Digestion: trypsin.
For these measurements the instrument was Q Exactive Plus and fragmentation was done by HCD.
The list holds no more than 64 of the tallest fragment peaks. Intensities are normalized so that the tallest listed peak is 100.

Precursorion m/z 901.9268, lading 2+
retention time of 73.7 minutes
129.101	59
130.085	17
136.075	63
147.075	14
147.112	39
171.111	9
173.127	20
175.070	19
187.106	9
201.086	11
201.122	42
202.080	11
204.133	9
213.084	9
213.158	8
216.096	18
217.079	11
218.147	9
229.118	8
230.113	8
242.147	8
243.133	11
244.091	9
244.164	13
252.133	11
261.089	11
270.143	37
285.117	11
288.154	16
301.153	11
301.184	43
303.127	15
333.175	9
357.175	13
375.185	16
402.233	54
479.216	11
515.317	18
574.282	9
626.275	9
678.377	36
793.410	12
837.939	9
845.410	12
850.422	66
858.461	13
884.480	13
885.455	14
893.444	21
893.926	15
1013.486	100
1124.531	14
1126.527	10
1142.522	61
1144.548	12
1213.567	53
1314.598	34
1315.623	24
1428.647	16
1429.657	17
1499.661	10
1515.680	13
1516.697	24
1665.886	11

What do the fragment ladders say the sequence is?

The precursor, m/z 901.9268 with charge state 2+, has neutral mass 1801.839 Da.

y ions: C-terminus first, starting mass water plus a proton (19.018):
y1 147.112: +128.094 = K
y2 244.164: +97.052 = P
y3 301.184: +57.020 = G
y4 402.233: +101.049 = T
y5 515.317: +113.084 = L/I
y6 678.377: +163.060 = Y
y7 793.410: +115.033 = D
y8 850.422: +57.012 = G
y9 1013.486: +163.064 = Y
y10 1142.522: +129.036 = E
y11 1213.567: +71.045 = A
y12 1314.598: +101.031 = T
y13 1428.647: +114.049 = N
y14 1515.680: +87.033 = S
Beyond the last y ion, up to the whole peptide (MH+): 287.17 = a gap that this step does not resolve

b ladder (N-terminus first), start = proton (1.007):
b2 175.070: +174.063 = maybe S + S
b3 288.154: +113.084 = L/I
b4 375.185: +87.031 = S

Sequence with mass gaps: <gap 174.063>LSNTAEYGDYLTGPK. Any L could be I.

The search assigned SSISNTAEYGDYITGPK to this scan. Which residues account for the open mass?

174.063: SS, 174.064 by calculation
The whole peptide comes to 1801.837 Da, against 1801.839 measured.

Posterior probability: 99%
Labelled peaks: 129.101 (y1-18), 130.085 (y1-17), 136.075 (immonium Y), 147.075 (a2), 147.112 (y1), 173.127 (SI-28 internal), 175.070 (b2), 201.086 (AE internal), 201.122 (SI internal), 202.080 (SN internal), 216.096 (NT internal), 244.164 (y2), 270.143 (b3-18), 285.117 (SNT-18 internal), 288.154 (b3), 301.184 (y3), 303.127 (SNT internal), 357.175 (b4-18), 375.185 (b4), 402.233 (y4), 515.317 (y5), 678.377 (y6), 793.410 (y7), 850.422 (y8), 1013.486 (y9), 1124.531 (y10-18), 1142.522 (y10), 1213.567 (y11), 1314.598 (y12), 1428.647 (y13), 1429.657 (y13 M+1), 1515.680 (y14)